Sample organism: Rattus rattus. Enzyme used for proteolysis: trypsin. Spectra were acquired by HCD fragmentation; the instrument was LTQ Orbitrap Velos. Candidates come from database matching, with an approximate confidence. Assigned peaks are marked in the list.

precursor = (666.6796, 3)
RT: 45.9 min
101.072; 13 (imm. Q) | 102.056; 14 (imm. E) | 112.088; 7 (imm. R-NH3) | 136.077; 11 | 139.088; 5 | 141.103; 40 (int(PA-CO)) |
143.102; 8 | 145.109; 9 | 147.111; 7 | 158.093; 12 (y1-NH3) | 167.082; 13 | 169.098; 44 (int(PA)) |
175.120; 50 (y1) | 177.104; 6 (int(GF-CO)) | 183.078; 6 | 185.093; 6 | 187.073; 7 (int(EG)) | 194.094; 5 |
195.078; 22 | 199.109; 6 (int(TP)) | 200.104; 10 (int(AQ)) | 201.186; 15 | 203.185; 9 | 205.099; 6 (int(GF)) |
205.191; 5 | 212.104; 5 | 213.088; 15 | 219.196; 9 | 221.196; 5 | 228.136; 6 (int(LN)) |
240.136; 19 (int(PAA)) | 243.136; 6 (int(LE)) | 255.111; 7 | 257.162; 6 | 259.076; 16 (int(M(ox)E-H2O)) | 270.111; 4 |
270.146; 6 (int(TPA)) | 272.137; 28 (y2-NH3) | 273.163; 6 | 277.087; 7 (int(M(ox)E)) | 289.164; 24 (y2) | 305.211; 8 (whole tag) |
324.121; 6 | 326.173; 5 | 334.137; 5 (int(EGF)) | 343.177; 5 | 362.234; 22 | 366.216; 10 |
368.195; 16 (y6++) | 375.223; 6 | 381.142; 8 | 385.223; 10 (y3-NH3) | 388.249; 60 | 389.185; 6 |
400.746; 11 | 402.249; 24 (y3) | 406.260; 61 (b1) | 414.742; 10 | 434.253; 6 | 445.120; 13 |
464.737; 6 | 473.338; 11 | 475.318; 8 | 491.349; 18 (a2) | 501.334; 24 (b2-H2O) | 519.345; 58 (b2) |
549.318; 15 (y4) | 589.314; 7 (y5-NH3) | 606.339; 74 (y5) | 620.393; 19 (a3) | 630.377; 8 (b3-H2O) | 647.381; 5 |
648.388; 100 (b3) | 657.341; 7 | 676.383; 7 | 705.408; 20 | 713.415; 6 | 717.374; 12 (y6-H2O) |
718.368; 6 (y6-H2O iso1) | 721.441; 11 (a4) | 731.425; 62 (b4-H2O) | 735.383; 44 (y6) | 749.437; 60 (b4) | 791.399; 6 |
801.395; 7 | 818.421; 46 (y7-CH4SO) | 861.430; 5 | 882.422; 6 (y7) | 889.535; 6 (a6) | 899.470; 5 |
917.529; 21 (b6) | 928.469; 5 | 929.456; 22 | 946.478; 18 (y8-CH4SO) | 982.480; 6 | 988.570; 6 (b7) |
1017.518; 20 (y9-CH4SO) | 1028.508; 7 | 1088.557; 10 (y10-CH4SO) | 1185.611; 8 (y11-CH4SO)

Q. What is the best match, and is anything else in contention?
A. (itraq8)-TLETPAAQM(ox)EGFLNR (99%)

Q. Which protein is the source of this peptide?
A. Spectrin beta chain (Sptbn1, A6JQC5, Rattus norvegicus), residues 2191 to 2205.